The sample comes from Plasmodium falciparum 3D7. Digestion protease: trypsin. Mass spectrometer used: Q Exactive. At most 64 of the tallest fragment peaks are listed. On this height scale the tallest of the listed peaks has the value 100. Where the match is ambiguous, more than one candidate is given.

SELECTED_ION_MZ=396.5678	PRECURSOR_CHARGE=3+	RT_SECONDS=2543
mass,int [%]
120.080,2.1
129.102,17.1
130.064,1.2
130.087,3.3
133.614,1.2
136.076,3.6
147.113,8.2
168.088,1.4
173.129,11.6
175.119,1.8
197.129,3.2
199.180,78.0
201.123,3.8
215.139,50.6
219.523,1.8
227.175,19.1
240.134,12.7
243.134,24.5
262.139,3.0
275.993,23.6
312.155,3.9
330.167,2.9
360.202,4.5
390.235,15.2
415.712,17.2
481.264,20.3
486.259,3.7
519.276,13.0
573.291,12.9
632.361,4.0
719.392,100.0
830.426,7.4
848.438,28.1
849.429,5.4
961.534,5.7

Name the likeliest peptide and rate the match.
* LILESLEKDK - very strong

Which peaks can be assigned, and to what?
y6 719.39
a2 199.18
internal LE-CO 215.14
y7 848.44
internal LE 243.13
y8 2+ 481.26
b2 227.18
y7-H2O 2+ 415.71
y1-H2O 129.10
y3 390.24
y4 519.28
internal SL-CO 173.13
y1 147.11
y7-H2O 830.43
y8 961.53
y6 2+ 360.20
y5 632.36
internal LES-H2O 312.16
internal SL 201.12
internal LEKD 486.26
y1-NH3 130.09
y2 262.14
internal LES 330.17